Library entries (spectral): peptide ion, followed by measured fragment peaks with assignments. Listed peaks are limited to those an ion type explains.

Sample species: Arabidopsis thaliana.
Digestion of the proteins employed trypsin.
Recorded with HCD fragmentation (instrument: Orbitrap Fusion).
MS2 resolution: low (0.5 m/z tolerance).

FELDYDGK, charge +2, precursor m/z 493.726
peak(249.2, 100) a2;
peak(710.4, 84) y6;
peak(204.1, 42) y2;
peak(277.1, 41) b2;
peak(482.3, 41) y4;
peak(711.3, 39) y6 13C;
peak(597.2, 35) y5;
peak(319.2, 29) y3;
peak(839.4, 26) y7;
peak(598.3, 14) y5 13C;
peak(821.3, 14) y7-H2O;
peak(411.3, 8) y7-H2O^2;
peak(483.3, 8) y4 13C;
peak(822.2, 8) y7-H2O 13C;
peak(464.2, 7) y4-H2O
Posterior probability: 99%